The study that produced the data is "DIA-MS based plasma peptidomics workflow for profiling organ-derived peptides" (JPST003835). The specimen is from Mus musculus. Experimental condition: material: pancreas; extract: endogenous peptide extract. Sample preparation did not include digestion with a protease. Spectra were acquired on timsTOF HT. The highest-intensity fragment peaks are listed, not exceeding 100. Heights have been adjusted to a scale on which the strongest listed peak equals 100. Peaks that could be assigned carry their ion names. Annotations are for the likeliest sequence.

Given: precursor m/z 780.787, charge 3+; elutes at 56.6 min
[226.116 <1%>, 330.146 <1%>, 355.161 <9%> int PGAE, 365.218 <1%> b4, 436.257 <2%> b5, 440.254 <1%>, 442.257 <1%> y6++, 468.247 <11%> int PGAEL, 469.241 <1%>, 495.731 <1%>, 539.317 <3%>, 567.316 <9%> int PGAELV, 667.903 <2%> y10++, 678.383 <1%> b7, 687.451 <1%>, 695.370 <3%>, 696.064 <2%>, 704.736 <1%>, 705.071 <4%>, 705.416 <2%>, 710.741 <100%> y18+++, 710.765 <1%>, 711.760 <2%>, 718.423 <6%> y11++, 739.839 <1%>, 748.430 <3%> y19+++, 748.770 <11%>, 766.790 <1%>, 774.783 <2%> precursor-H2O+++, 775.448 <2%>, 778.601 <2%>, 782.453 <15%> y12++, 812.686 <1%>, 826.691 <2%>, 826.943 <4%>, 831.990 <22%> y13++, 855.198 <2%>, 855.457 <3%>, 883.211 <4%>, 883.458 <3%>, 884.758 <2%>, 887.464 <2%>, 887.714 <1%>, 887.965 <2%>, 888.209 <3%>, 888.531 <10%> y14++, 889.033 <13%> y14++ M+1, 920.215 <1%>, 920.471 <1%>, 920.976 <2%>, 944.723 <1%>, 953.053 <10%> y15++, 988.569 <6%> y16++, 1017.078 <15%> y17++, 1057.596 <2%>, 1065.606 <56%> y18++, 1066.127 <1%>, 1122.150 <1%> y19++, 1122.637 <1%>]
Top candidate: PLPGAELVQTPLQLYRYLLR
Confidence: 0.99
Formula: C110H178N28O28
Calculated mass: 2339.3365 Da
Explained intensity: 79%
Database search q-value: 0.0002
Protein's organism: Mus musculus